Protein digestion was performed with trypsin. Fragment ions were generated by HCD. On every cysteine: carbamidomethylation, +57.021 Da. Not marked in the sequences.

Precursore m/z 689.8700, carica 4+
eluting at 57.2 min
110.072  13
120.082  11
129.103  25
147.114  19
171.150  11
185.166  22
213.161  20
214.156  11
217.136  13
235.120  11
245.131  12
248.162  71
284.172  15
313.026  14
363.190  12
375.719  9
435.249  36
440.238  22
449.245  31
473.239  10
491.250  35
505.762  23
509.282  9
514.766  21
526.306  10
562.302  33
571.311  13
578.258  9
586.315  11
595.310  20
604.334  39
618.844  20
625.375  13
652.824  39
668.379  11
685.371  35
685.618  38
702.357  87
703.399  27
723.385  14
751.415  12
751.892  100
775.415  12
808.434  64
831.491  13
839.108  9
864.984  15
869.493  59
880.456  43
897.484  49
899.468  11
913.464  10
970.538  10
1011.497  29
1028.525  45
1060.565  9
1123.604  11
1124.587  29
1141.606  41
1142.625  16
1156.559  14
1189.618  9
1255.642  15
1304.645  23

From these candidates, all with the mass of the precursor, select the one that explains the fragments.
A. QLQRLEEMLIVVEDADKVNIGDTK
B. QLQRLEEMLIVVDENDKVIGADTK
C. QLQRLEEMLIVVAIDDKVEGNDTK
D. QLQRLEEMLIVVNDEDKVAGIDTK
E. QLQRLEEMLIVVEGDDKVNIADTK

QLQRLEEMLIVVDENDKVIGADTK (B). How many b and y ions match? 18 for A, 24 for B, 17 for C, 20 for D and 17 for E.

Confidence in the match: 0.99
What each peak is:
751.892 → y14^2
702.357 → y13^2
248.162 → y2
808.434 → y15^2
869.493 → a7
897.484 → b7
1028.525 → b8
880.456 → b7-17
1141.606 → b9
652.824 → y12^2
604.334 → y6
685.618 → p-17^4
491.250 → y5
685.371 → p-18^4
562.302 → b9-18^2
449.245 → b7^2
1124.587 → b9-17
1011.497 → b8-17
703.399 → y7
129.103 → y1-18
505.762 → b8-18^2
1304.645 → y12
440.238 → b7-18^2
185.166 → int. IV-28
514.766 → b8^2
618.844 → b10-18^2
213.161 → int. IV
595.310 → y11^2
147.114 → y1
864.984 → y16^2
831.491 → y8
571.311 → b9^2
751.415 → b6-17
245.131 → int. ML
363.190 → y3
214.156 → a2
668.379 → b11-18^2
1123.604 → b9-18
473.239 → y5-18
526.306 → b4
509.282 → b4-17
1060.565 → y10
839.108 → y22^3
375.719 → b6-18^2
1189.618 → y11